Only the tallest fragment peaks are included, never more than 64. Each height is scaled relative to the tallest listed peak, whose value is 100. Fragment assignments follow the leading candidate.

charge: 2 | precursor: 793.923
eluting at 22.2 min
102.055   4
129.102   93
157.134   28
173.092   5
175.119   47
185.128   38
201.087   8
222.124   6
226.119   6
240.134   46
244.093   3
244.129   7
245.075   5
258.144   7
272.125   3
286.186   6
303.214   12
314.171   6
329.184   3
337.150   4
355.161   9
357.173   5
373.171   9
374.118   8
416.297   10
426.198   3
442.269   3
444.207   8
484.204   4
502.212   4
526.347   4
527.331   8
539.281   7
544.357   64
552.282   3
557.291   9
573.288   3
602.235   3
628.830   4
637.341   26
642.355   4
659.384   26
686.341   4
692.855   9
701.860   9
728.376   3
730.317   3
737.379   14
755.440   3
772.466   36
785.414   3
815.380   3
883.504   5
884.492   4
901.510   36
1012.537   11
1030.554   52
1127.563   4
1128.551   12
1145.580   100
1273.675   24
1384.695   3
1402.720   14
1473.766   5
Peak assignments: immonium E (102.055), a2 (157.134), internal-AE-CO (173.092), y1 (175.119), b2 (185.128), internal-AE (201.087), internal-EK-H2O (240.134), internal-DQ (244.093), internal-KD (244.129), internal-DE (245.075), internal-EK (258.144), y2-NH3 (286.186), y2 (303.214), b3 (314.171), internal-AEK (329.184), internal-EKD-H2O (355.161), internal-EKD (373.171), internal-DEE (374.118), y3 (416.297), b4 (442.269), internal-AEKD (444.207), internal-EKDE (502.212), y4-H2O (526.347), y4-NH3 (527.331), b5-H2O (539.281), y4 (544.357), b5 (557.291), y9(2+) (573.288), y10-NH3(2+) (628.830), y10(2+) (637.341), y5-NH3 (642.355), y5 (659.384), b6 (686.341), y11-H2O(2+) (692.855), y11(2+) (701.860), y12-H2O(2+) (728.376), y12(2+) (737.379), y6-NH3 (755.440), y6 (772.466), parent-NH3(2+) (785.414), b7 (815.380), y7-H2O (883.504), y7-NH3 (884.492), y7 (901.510), y8-H2O (1012.537), y8 (1030.554), y9-H2O (1127.563), y9-NH3 (1128.551), y9 (1145.580), y10 (1273.675), y11-H2O (1384.695), y11 (1402.720), y12 (1473.766)
Assignment: IAEKDEELDQLKR
Confidence: confident
Runners-up: none
Elemental formula: C67H115N19O25
Backbone bonds with an ion: 12 of 12
Order taken from the database: none

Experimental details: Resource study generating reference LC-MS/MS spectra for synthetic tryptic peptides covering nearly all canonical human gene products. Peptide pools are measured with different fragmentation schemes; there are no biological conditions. Sample conditions: run type: standard. The fragments were produced by HCD. The peptides are synthetic standards.